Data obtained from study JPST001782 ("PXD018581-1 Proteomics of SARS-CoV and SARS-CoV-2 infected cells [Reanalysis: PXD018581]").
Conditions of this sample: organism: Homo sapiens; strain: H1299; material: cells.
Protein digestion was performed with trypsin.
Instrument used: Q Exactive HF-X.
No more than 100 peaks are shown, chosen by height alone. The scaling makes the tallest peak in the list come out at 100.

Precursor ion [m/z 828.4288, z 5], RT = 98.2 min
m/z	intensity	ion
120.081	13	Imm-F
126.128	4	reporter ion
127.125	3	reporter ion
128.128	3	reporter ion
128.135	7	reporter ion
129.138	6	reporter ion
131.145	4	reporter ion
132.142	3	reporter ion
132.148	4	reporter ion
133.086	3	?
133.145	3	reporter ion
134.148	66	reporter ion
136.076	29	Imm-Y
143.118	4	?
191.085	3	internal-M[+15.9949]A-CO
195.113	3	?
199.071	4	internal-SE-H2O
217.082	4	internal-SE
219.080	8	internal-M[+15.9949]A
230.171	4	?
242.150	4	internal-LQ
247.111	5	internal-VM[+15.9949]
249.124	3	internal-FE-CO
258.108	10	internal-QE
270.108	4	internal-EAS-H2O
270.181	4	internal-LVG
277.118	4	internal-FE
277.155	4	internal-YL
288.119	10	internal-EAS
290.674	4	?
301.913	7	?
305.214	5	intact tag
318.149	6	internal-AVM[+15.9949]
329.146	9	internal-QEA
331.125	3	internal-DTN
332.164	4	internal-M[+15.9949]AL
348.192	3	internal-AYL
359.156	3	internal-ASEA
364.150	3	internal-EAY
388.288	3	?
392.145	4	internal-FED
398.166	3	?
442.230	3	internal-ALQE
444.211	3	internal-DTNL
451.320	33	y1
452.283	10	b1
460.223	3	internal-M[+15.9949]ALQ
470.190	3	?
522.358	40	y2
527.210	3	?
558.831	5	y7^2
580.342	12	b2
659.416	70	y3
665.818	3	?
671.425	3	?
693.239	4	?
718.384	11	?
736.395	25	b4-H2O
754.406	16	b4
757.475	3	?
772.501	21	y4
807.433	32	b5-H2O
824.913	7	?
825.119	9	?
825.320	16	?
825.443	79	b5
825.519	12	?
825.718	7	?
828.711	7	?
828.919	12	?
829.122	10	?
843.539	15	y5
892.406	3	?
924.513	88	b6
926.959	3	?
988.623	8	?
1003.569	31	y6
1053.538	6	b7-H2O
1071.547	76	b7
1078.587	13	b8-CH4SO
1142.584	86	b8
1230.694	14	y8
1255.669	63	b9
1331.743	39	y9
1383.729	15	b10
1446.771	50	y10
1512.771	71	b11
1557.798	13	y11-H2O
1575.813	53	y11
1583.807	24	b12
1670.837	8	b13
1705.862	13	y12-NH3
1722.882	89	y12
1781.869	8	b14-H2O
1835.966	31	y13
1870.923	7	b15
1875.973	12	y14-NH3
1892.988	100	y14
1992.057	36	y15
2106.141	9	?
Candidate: [+304.2071]-FQSSAVM[+15.9949]ALQEASEAYLVGLFEDTNLC[+57.0215]AIHAK[+304.2071] (99%)
Mods: a TMTpro tag on the N-terminus, oxidation on M7, carbamidomethylation on C27 and a TMTpro tag on K32
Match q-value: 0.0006
Measured neutral mass: 4137.108 Da
Order taken from the database: E14-A15, Y16-L17